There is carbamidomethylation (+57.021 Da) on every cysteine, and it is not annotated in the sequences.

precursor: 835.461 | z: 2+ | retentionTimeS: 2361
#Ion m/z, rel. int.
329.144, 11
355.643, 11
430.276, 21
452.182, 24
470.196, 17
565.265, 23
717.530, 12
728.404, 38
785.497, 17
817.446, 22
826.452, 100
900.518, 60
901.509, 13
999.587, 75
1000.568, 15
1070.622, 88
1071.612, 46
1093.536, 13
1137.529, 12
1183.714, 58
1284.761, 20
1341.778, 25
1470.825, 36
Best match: QAEGTLAVDELLALAR - 99%
Elemental formula: C72H124N20O25
Bonds covered: 9 of 15
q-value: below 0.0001
Protein: Amino acid adenylation domain-containing protein (HNV28_34575, A0A7Y4MUP0)
Location: 3567-3582
Stretches of unproven order: Q1-A2, E10-L12, A13-R16
What each peak is: b3 329.144, y4 430.276, b5-NH3 470.196, y7 785.497, precursor-H2O^2+ 826.452, y8 900.518, y9 999.587, y10 1070.622, y11 1183.714, y12 1284.761, y13 1341.778, y14 1470.825

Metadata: The material is from Myxococcus xanthus. Cells with biotin 100 µM and cephalexin 35 µg/ml for 4 h; RIPA lysis, streptavidin bead enrichment, on-bead trypsin digest, C18 desalting; nanoLC C18 40 min gradient, Orbitrap Exploris 480, data-dependent acquisition. Experimental condition: material: cells; treatment: biotin 100 µM and cephalexin 35 µg/ml; time: 4 h; medium: 1% CTT liquid medium; extract: streptavidin enrichment of biotinylated proteins, on-bead tryptic digest. enzyme=trypsin. The spectra come from Orbitrap Exploris 480, and fragmentation was by HCD.